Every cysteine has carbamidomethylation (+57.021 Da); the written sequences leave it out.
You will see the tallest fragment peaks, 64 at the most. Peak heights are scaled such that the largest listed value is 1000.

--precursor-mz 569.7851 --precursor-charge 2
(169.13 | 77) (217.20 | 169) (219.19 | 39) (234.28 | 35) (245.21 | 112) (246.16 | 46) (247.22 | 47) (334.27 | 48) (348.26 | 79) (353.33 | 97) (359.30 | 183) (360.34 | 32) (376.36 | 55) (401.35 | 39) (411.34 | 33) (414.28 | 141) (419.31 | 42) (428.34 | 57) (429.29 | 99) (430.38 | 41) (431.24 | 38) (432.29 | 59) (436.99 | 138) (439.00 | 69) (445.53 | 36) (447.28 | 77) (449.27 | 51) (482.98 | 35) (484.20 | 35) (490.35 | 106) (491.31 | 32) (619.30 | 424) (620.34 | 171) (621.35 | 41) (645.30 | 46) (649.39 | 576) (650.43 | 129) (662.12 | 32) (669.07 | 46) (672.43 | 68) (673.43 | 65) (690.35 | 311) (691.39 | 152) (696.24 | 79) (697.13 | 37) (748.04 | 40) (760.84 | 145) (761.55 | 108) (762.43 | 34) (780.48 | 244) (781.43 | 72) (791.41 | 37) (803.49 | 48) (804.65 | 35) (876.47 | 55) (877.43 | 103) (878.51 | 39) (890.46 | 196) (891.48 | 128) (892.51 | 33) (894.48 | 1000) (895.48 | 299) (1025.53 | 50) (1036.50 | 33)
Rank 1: LMNMSITNSK, probability 0.99
PTMs: none; Elemental formula: C46H83N13O16S2; Theoretical neutral mass: 1137.5522 Da; Precursor mass error: +3.0 ppm; Explained intensity: 57%; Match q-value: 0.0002; Protein match: Cell wall surface anchor family protein (Bd2872, Q6MJA9); Protein positions: 312-321
Labelled peaks:
217.20  a2 or y2-NH3
234.28  y2
245.21  b2
348.26  y3
359.30  b3
360.34  b3 iso1
432.29  y4-NH3
449.27  y4
490.35  b4
491.31  b4 iso1
649.39  y6
650.43  y6 iso1
672.43  b6-H2O
690.35  b6
691.39  b6 iso1
780.48  y7
781.43  y7 iso1
791.41  b7
876.47  y8-H2O
877.43  y8-NH3
878.51  y8-NH3 iso1
894.48  y8
895.48  y8 iso1
1025.53  y9

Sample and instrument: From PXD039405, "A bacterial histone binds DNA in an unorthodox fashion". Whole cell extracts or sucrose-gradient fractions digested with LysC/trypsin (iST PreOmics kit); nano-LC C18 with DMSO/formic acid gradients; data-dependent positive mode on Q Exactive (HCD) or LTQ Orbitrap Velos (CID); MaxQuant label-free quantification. Sample details: organism: Bdellovibrio bacteriovorus; material: cells; extract: sucrose gradient top fraction (soluble cytosolic proteins); method: LTQ Orbitrap Velos, CID, 120 min stepped gradient. Protease: trypsin. Ions fragmented via CID. Fragment masses are of low resolution, good to about 0.5 m/z.